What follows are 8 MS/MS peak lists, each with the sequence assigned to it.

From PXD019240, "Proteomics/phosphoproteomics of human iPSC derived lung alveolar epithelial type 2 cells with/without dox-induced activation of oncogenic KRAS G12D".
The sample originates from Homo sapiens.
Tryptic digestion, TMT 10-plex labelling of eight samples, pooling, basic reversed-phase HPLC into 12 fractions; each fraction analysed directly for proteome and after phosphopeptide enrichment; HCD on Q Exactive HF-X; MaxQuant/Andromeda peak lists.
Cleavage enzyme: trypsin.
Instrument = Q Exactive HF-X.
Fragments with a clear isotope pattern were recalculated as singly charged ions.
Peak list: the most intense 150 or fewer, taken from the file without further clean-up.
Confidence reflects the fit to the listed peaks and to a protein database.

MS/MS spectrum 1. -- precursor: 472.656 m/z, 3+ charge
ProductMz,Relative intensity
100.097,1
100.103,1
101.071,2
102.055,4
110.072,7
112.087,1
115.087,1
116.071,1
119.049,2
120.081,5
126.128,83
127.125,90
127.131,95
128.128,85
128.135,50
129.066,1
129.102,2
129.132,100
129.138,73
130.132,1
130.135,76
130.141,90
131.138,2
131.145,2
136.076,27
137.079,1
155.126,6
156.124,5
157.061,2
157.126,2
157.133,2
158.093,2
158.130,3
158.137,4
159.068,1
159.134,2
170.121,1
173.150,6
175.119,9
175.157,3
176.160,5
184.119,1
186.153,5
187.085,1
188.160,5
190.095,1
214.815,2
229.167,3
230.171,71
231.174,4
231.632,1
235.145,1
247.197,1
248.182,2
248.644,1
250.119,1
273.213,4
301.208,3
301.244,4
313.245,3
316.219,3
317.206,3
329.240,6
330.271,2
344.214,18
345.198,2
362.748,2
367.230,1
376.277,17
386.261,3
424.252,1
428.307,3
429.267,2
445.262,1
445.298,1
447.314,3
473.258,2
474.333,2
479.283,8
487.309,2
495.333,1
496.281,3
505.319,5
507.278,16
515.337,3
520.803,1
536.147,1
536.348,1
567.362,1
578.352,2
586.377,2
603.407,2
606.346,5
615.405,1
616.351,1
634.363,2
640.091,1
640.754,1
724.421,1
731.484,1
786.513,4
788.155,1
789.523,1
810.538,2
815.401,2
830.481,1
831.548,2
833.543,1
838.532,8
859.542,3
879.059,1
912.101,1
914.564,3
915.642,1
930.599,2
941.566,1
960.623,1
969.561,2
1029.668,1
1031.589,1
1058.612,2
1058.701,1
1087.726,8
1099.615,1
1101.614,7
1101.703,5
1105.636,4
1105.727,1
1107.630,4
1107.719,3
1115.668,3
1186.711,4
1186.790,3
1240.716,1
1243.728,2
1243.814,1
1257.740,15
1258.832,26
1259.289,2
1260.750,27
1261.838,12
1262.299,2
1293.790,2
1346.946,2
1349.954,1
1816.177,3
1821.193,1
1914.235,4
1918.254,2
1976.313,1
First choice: (tmt)-VVSAK(tmt)PK(tmt) (prob. 0.90)
Annotation: 126.128 (reporter ion) | 127.125 (reporter ion) | 127.131 (reporter ion) | 128.128 (reporter ion) | 128.135 (reporter ion) | 129.132 (reporter ion) | 129.138 (reporter ion) | 130.132 (reporter ion) | 130.135 (reporter ion) | 130.141 (reporter ion) | 131.138 (reporter ion) | 131.145 (reporter ion) | 230.171 (cleaved tag) | 231.174 (cleaved tag M+1) | 301.244 (a1) | 329.240 (b1) | 376.277 (y1) | 428.307 (b2) | 515.337 (b3) | 586.377 (b4) | 1087.726 (y6)

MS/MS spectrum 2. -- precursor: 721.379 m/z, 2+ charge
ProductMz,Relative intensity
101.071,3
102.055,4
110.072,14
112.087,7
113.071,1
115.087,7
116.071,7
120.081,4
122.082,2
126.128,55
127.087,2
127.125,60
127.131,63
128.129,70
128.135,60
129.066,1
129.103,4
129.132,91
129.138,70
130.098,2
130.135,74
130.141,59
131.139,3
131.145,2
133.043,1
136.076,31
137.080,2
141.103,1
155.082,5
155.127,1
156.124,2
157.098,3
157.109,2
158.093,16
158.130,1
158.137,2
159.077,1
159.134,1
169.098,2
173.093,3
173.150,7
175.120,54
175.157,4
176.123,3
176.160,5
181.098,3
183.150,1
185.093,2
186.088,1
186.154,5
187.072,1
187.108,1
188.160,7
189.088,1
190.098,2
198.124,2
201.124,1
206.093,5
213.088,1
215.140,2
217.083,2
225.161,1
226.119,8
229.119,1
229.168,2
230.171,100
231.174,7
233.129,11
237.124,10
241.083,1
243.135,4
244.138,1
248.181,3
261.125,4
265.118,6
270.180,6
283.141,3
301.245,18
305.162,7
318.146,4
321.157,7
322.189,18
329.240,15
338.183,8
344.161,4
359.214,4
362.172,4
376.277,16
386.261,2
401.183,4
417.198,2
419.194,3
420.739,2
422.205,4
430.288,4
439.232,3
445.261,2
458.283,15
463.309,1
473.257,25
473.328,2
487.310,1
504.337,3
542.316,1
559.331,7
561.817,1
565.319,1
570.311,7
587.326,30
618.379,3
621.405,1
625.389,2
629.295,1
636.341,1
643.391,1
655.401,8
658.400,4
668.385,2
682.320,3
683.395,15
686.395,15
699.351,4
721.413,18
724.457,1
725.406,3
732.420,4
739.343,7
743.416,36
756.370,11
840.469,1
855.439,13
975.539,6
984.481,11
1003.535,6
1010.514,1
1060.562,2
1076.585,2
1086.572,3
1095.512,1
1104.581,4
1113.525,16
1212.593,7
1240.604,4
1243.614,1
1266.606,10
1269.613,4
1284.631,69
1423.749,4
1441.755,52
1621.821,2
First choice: (tmt)-VEEVGPYTYR (prob. 0.99)
Annotation: 102.055 (imm. E) | 112.087 (imm. R-NH3) | 126.128 (reporter ion) | 127.125 (reporter ion) | 127.131 (reporter ion) | 128.129 (reporter ion) | 128.135 (reporter ion) | 129.132 (reporter ion) | 129.138 (reporter ion) | 130.135 (reporter ion) | 130.141 (reporter ion) | 131.139 (reporter ion) | 131.145 (reporter ion) | 136.076 (imm. Y) | 137.080 (imm. Y M+1) | 157.109 (y1-H2O) | 158.093 (y1-NH3) | 175.120 (y1) | 176.123 (y1 M+1) | 230.171 (cleaved tag) | 231.174 (cleaved tag M+1) | 301.245 (a1) | 318.146 (int(GPY)) | 321.157 (y2-NH3) | 329.240 (b1) | 338.183 (y2) | 344.161 (int(PYT-H2O)) | 362.172 (int(PYT)) | 419.194 (int(GPYT)) | 422.205 (y3-NH3) | 430.288 (a2) | 439.232 (y3) | 458.283 (b2) | 559.331 (a3) | 587.326 (b3) | 658.400 (a4) | 668.385 (b4-H2O) | 682.320 (y5-NH3) | 686.395 (b4) | 699.351 (y5) | 725.406 (b5-H2O) | 739.343 (y6-NH3) | 743.416 (b5) | 756.370 (y6) | 840.469 (b6) | 855.439 (y7) | 975.539 (a7) | 984.481 (y8) | 1003.535 (b7) | 1076.585 (a8) | 1086.572 (b8-H2O) | 1095.512 (y9-H2O) | 1104.581 (b8) | 1113.525 (y9) | 1441.755 (precursor)

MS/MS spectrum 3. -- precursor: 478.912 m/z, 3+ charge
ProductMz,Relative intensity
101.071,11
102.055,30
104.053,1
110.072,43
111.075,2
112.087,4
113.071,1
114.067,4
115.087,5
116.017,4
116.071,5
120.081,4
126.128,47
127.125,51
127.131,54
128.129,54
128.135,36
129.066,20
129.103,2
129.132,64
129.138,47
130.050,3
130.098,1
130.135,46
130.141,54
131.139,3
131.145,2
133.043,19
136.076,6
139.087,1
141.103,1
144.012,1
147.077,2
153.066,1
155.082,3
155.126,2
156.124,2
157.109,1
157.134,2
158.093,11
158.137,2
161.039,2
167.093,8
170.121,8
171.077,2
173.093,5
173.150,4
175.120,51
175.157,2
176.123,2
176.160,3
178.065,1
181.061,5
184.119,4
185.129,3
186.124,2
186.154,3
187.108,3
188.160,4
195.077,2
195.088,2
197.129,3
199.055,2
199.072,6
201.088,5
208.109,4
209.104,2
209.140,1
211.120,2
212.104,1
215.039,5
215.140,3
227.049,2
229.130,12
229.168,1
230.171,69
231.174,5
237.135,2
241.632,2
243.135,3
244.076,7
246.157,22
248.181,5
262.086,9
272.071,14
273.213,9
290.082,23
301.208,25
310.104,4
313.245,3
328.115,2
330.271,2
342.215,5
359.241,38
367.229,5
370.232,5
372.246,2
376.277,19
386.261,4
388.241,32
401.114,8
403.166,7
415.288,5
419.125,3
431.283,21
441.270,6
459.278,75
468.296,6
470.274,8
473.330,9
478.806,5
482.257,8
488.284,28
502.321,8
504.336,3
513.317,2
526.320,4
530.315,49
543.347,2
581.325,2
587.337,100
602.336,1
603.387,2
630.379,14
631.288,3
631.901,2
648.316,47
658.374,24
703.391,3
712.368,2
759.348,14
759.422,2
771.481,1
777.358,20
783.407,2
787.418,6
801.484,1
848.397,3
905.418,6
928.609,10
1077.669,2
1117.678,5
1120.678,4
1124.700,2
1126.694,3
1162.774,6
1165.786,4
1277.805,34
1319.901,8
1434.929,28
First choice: (tmt)-ASAAGAEC(cam)ELAR (prob. 0.99)
Annotation: 101.071 (int(AG-CO)) | 102.055 (imm. E) | 112.087 (imm. R-NH3) | 126.128 (reporter ion) | 127.125 (reporter ion) | 127.131 (reporter ion) | 128.129 (reporter ion) | 128.135 (reporter ion) | 129.066 (int(AG)) | 129.132 (reporter ion) | 129.138 (reporter ion) | 130.135 (reporter ion) | 130.141 (reporter ion) | 131.139 (reporter ion) | 131.145 (reporter ion) | 133.043 (imm. C(cam)) | 157.109 (y1-H2O) | 157.134 (int(LA-CO)) | 158.093 (y1-NH3) | 173.093 (int(AE-CO)) | 175.120 (y1) | 176.123 (y1 M+1) | 185.129 (int(LA)) | 201.088 (int(AE)) | 215.140 (int(EL-CO)) | 229.130 (y2-NH3) | 230.171 (cleaved tag) | 231.174 (cleaved tag M+1) | 243.135 (int(EL)) | 246.157 (y2) | 262.086 (int(EC(cam)-CO)) | 272.071 (int(EC(cam)-H2O)) | 273.213 (a1) | 290.082 (int(EC(cam))) | 301.208 (b1) | 342.215 (y3-NH3) | 359.241 (y3) | 370.232 (b2-H2O) | 388.241 (b2) | 401.114 (int(EC(cam)E-H2O)) | 403.166 (int(C(cam)EL)) | 419.125 (int(EC(cam)E)) | 431.283 (a3) | 441.270 (b3-H2O) | 459.278 (b3) | 470.274 (y4-H2O) | 488.284 (y4) | 502.321 (a4) | 530.315 (b4) | 587.337 (b5) | 630.379 (a6) | 631.288 (y5-NH3) | 648.316 (y5) | 658.374 (b6) | 759.348 (y6-H2O) | 759.422 (a7) | 777.358 (y6) | 787.418 (b7) | 848.397 (y7) | 905.418 (y8)

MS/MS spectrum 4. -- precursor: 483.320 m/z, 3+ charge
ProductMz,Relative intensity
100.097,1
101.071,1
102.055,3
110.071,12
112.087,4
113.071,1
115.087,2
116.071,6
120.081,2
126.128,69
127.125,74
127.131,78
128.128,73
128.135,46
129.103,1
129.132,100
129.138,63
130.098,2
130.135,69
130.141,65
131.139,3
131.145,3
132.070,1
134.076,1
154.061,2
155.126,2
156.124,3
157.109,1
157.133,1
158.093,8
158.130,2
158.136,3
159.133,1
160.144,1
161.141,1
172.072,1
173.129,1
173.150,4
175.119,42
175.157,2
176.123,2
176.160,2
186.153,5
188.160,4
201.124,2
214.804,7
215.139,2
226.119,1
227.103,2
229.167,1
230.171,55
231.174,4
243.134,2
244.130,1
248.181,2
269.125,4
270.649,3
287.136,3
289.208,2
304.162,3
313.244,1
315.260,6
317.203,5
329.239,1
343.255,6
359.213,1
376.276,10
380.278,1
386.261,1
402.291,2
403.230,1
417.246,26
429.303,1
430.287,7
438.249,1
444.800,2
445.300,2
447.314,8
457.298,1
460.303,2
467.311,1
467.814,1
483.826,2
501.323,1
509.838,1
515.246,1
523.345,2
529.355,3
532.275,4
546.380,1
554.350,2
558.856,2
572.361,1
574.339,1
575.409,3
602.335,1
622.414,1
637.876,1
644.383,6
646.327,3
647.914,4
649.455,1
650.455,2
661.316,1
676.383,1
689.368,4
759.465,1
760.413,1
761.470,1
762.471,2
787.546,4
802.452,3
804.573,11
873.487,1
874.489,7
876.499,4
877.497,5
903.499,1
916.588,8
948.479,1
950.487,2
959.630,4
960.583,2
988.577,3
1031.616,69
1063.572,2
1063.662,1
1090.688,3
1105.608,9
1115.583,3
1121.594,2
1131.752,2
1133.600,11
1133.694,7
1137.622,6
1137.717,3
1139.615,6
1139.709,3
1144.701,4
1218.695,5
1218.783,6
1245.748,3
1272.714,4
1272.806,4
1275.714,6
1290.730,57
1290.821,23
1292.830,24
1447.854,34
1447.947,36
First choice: (tmt)-SLVDK(tmt)AK(tmt) (prob. 0.90)
Annotation: 126.128 (reporter ion) | 127.125 (reporter ion) | 127.131 (reporter ion) | 128.128 (reporter ion) | 128.135 (reporter ion) | 129.132 (reporter ion) | 129.138 (reporter ion) | 130.135 (reporter ion) | 130.141 (reporter ion) | 131.139 (reporter ion) | 131.145 (reporter ion) | 230.171 (cleaved tag) | 231.174 (cleaved tag M+1) | 289.208 (a1) | 317.203 (b1) | 376.276 (y1) | 402.291 (a2) | 429.303 (y2-H2O) | 430.287 (b2) | 447.314 (y2) | 460.303 (y4^2) | 501.323 (b5^2) | 509.838 (y5^2) | 529.355 (b3) | 644.383 (b4) | 787.546 (y3-NH3) | 804.573 (y3) | 1131.752 (y6) | 1447.947 (precursor)

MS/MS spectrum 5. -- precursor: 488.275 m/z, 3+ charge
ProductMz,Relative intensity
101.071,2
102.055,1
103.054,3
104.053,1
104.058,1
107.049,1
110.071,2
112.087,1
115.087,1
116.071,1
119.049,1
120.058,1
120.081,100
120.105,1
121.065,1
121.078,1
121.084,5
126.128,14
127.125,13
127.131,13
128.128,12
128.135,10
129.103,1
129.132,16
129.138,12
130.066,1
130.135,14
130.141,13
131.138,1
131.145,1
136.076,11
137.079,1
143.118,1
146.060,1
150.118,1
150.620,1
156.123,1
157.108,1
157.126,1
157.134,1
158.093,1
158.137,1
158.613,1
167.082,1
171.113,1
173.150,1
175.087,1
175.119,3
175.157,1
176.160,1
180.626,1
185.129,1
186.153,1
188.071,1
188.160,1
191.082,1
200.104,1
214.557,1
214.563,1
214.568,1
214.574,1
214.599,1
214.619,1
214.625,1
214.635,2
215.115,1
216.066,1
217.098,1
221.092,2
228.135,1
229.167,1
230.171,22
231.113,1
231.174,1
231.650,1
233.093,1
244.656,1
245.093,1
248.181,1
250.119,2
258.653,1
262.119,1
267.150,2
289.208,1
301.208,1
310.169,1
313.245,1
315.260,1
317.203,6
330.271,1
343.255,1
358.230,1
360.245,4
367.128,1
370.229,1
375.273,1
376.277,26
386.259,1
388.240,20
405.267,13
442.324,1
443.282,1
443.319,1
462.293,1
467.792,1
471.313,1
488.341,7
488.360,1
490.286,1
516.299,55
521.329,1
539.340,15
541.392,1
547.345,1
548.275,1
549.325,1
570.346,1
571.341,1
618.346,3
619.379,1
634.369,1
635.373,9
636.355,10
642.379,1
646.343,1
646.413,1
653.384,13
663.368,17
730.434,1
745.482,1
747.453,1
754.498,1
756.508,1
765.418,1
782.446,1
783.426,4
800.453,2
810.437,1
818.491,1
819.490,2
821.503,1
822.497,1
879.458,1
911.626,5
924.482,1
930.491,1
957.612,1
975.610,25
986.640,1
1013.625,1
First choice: (tmt)-SAQFFNYK(tmt) (prob. 0.99)
Annotation: 101.071 (imm. Q) | 120.081 (imm. F) | 126.128 (reporter ion) | 127.125 (reporter ion) | 127.131 (reporter ion) | 128.128 (reporter ion) | 128.135 (reporter ion) | 129.132 (reporter ion) | 129.138 (reporter ion) | 130.135 (reporter ion) | 130.141 (reporter ion) | 131.138 (reporter ion) | 131.145 (reporter ion) | 136.076 (imm. Y) | 137.079 (imm. Y M+1) | 200.104 (int(AQ)) | 230.171 (cleaved tag) | 231.174 (cleaved tag M+1) | 262.119 (int(FN)) | 289.208 (a1) | 317.203 (b1) | 360.245 (a2) | 370.229 (b2-H2O) | 376.277 (y1) | 388.240 (b2) | 516.299 (b3) | 521.329 (y2-H2O) | 539.340 (y2) | 635.373 (y3-H2O) | 636.355 (y3-NH3) | 646.343 (b4-NH3) | 653.384 (y3) | 663.368 (b4) | 782.446 (y4-H2O) | 783.426 (y4-NH3) | 800.453 (y4) | 810.437 (b5) | 924.482 (b6) | 930.491 (y5-NH3)

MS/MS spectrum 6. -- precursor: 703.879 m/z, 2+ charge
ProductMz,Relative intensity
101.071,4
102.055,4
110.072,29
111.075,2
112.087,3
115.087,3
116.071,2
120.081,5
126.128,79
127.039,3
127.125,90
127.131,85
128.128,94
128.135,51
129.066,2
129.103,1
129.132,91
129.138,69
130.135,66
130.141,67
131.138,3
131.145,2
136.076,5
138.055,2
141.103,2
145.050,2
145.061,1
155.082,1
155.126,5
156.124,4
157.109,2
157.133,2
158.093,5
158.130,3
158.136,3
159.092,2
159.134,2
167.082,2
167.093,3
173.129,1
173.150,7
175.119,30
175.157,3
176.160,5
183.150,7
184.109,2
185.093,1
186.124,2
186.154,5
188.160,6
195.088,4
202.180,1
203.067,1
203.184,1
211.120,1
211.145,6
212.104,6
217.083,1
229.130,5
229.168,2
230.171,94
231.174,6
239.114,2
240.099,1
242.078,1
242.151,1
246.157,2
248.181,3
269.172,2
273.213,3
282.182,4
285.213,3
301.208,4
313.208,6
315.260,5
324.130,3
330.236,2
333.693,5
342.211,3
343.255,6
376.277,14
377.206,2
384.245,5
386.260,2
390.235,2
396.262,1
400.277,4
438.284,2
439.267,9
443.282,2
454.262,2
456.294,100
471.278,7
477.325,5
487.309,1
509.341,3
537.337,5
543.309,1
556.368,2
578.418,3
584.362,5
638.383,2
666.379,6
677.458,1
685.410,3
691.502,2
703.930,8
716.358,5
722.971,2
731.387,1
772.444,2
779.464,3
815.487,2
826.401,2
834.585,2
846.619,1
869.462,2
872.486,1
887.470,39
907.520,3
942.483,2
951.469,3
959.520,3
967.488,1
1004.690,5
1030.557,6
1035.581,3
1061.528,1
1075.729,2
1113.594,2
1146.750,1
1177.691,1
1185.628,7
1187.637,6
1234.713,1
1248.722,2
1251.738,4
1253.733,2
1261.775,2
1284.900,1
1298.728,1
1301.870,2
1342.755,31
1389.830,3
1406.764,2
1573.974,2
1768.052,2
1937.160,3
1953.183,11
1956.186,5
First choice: (tmt)-M(ox)ASLTSDPLAR (prob. 0.99)
Annotation: 112.087 (imm. R-NH3) | 126.128 (reporter ion) | 127.125 (reporter ion) | 127.131 (reporter ion) | 128.128 (reporter ion) | 128.135 (reporter ion) | 129.132 (reporter ion) | 129.138 (reporter ion) | 130.135 (reporter ion) | 130.141 (reporter ion) | 131.138 (reporter ion) | 131.145 (reporter ion) | 157.109 (y1-H2O) | 158.093 (y1-NH3) | 175.119 (y1) | 229.130 (y2-NH3) | 230.171 (cleaved tag) | 231.174 (cleaved tag M+1) | 246.157 (y2) | 282.182 (int(PLA)) | 342.211 (y3-NH3) | 377.206 (b1) | 384.245 (b2-CH4SO) | 438.284 (y4-H2O) | 439.267 (y4-NH3) | 456.294 (y4) | 471.278 (b3-CH4SO) | 584.362 (b4-CH4SO) | 685.410 (b5-CH4SO) | 772.444 (b6-CH4SO) | 872.486 (y8) | 887.470 (b7-CH4SO) | 951.469 (b7) | 959.520 (y9) | 1030.557 (y10) | 1406.764 (precursor)

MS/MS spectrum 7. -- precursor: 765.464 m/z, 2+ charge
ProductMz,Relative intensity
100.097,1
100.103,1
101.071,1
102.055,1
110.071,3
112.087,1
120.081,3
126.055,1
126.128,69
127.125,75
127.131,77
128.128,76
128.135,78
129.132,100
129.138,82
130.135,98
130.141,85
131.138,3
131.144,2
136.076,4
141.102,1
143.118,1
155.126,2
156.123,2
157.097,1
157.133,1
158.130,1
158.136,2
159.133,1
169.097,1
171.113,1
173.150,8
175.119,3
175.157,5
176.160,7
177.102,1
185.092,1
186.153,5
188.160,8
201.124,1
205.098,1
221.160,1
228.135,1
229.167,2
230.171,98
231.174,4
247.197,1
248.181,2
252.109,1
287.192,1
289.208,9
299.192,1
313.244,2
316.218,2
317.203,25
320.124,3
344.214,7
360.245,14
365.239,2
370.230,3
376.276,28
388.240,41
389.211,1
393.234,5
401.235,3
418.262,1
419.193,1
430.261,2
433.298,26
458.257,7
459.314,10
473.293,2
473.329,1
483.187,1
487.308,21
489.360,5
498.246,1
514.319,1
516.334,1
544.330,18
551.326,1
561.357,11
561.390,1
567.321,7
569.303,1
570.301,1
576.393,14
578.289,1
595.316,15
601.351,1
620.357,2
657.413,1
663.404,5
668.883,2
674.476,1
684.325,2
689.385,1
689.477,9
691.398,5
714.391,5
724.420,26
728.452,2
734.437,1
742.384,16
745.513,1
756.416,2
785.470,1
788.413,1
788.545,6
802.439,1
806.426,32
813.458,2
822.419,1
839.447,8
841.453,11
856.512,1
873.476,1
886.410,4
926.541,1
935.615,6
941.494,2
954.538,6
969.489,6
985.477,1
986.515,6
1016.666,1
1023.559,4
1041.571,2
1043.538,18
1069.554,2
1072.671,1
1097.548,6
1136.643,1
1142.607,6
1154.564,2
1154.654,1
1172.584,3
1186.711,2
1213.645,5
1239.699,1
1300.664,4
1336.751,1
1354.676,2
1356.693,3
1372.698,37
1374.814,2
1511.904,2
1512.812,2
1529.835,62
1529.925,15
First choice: (tmt)-NGGHFVISIK(tmt) (prob. 0.99)
Annotation: 110.071 (imm. H) | 120.081 (imm. F) | 126.128 (reporter ion) | 127.125 (reporter ion) | 127.131 (reporter ion) | 128.128 (reporter ion) | 128.135 (reporter ion) | 129.132 (reporter ion) | 129.138 (reporter ion) | 130.135 (reporter ion) | 130.141 (reporter ion) | 131.138 (reporter ion) | 131.144 (reporter ion) | 230.171 (cleaved tag) | 231.174 (cleaved tag M+1) | 252.109 (int(GGH)) | 316.218 (a1) | 344.214 (b1) | 376.276 (y1) | 401.235 (b2) | 430.261 (a3) | 458.257 (b3) | 489.360 (y2) | 567.321 (a4) | 576.393 (y3) | 578.289 (b4-NH3) | 595.316 (b4) | 689.477 (y4) | 714.391 (a5) | 742.384 (b5) | 788.545 (y5) | 813.458 (a6) | 841.453 (b6) | 926.541 (a7) | 935.615 (y6) | 954.538 (b7) | 1023.559 (b8-H2O) | 1041.571 (b8) | 1072.671 (y7) | 1136.643 (b9-H2O) | 1154.654 (b9) | 1186.711 (y9) | 1529.925 (precursor)

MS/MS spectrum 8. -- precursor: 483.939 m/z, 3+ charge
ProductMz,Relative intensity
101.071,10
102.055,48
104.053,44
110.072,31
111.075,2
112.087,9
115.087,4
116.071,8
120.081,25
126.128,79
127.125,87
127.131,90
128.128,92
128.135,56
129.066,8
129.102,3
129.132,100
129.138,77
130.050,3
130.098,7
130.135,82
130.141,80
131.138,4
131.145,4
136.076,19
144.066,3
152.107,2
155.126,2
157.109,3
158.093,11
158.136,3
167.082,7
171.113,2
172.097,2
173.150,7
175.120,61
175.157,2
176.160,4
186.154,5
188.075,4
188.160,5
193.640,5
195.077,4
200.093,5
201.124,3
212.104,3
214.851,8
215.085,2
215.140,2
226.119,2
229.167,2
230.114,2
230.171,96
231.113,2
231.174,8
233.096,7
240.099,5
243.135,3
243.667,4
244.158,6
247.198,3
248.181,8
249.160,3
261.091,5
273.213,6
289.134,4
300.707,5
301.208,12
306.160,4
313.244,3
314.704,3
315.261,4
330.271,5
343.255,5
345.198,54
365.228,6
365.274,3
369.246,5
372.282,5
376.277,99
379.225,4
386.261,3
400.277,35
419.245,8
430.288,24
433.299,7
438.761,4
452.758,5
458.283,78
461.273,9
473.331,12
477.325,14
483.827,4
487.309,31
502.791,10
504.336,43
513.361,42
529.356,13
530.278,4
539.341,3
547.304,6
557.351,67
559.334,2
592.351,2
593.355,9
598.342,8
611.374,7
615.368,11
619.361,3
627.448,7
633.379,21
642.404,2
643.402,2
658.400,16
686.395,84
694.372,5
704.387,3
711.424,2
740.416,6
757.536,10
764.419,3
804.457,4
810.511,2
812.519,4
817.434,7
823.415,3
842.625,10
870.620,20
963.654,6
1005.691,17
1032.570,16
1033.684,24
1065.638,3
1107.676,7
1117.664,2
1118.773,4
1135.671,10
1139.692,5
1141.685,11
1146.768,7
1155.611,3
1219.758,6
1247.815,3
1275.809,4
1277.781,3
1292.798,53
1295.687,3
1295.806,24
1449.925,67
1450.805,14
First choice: (tmt)-DLVEMEQK(tmt) (prob. 0.99)
Annotation: 101.071 (imm. Q) | 102.055 (imm. E) | 104.053 (imm. M) | 126.128 (reporter ion) | 127.125 (reporter ion) | 127.131 (reporter ion) | 128.128 (reporter ion) | 128.135 (reporter ion) | 129.132 (reporter ion) | 129.138 (reporter ion) | 130.135 (reporter ion) | 130.141 (reporter ion) | 131.138 (reporter ion) | 131.145 (reporter ion) | 230.171 (cleaved tag) | 231.174 (cleaved tag M+1) | 244.158 (y2-NH3^2) | 345.198 (b1) | 376.277 (y1) | 430.288 (a2) | 458.283 (b2) | 487.309 (y2-NH3) | 504.336 (y2) | 529.356 (a3) | 539.341 (b3-H2O) | 557.351 (b3) | 615.368 (y3-H2O) | 633.379 (y3) | 658.400 (a4) | 686.395 (b4) | 764.419 (y4) | 817.434 (b5)